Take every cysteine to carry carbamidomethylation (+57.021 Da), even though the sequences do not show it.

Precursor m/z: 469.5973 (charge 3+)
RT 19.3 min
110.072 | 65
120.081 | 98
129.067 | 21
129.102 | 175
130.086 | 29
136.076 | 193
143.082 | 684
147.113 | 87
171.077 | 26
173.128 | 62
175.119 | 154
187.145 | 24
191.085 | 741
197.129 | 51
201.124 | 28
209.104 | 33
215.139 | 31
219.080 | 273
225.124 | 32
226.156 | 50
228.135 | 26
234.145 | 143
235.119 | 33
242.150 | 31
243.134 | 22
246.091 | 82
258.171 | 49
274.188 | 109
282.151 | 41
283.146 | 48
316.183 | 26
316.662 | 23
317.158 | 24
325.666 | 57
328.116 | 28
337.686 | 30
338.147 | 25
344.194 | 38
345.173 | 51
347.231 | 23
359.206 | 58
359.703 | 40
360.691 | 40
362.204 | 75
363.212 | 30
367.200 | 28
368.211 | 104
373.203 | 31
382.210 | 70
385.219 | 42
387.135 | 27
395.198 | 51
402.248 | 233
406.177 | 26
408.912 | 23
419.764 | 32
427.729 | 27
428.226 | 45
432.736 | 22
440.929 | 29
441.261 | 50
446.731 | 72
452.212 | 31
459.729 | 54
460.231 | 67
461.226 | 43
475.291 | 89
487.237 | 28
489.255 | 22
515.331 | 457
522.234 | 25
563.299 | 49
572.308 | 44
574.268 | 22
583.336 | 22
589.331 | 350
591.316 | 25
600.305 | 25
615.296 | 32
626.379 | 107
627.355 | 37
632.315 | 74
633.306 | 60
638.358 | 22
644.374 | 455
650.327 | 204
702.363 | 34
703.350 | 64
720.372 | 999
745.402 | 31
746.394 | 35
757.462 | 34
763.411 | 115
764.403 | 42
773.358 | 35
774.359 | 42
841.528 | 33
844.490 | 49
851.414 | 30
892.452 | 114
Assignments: 175.119 is y1, 274.188 is y2, 402.248 is y3, 515.331 is y4, 258.171 is y4++, 644.374 is y5, 757.462 is y6, 844.490 is y7, 591.316 is y10++, 226.156 is b2, 363.212 is b3, 563.299 is b5, 282.151 is b5++, 650.327 is b6, 325.666 is b6++, 763.411 is b7, 382.210 is b7++, 892.452 is b8, 446.731 is b8++, 385.219 is y3-NH3, 632.315 is b6-H2O, 633.306 is b6-NH3, 316.662 is b6-H2O++, 317.158 is b6-NH3++, 745.402 is b7-H2O, 373.203 is b7-H2O++, 338.147 is int. HAE, 522.234 is int. PHAES, 110.072 is Imm-H
Rank 1: KPHAESLELQVR, 99%
Chemical formula: C61H103N19O19; Monoisotopic mass: 1405.7678 Da; Share of listed intensity explained: 31%; Cleavages seen: 9 of 11; From protein: Extended synaptotagmin-1 (Esyt1, Q3U7R1); Position in protein: 842-853; Species: Mus musculus
Likely co-fragmented peptide: SMMNLQSK, 2+, precursor 469.73. Ions: 147.113 is y1, 219.080 is b2, 234.145 is y2, 362.204 is y3, 475.291 is y4, 589.331 is y5, 720.372 is y6, 851.414 is y7

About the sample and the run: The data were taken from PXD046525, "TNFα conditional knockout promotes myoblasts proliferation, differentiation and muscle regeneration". Organism of origin: Mus musculus. The sample: material: primary myoblasts; genotype: floxed control (Tnf flox); time: 2 days differentiation; extract: nuclear protein fraction. Protein cleavage by trypsin. Mass spectrometer: Orbitrap Exploris 480. Fragmentation method: HCD.